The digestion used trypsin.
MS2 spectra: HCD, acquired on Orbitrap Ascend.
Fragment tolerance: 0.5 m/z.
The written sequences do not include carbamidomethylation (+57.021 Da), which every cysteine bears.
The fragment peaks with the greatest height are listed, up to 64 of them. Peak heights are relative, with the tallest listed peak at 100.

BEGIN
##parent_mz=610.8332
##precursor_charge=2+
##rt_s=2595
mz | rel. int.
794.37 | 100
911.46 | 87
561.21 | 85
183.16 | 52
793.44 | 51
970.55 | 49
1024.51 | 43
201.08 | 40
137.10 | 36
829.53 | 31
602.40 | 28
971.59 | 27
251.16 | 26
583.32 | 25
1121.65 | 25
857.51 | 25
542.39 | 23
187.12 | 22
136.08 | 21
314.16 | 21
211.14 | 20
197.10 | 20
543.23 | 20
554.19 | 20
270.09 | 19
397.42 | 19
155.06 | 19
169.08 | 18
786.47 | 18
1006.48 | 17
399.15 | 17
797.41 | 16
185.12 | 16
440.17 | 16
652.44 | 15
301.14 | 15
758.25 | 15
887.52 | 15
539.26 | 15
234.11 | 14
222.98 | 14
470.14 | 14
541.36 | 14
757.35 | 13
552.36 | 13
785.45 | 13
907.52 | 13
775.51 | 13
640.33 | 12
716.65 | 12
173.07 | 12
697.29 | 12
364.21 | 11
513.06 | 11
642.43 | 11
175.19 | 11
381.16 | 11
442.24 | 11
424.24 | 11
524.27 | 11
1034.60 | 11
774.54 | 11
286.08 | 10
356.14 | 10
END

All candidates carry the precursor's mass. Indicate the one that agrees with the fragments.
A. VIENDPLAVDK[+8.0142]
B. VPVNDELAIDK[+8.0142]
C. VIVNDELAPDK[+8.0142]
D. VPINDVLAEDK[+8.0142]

Candidate D: VPINDVLAEDK[+8.0142].

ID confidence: 99%
Annotated peaks:
155.06,y1
270.09,y2
399.15,y3
470.14,y4
583.32,y5
797.41,y7
911.46,y8
1024.51,y9
1121.65,y10
561.21,y10++
197.10,b2
424.24,b4
539.26,b5
137.10,y1-H2O
381.16,y3-H2O
1006.48,y9-H2O
169.08,a2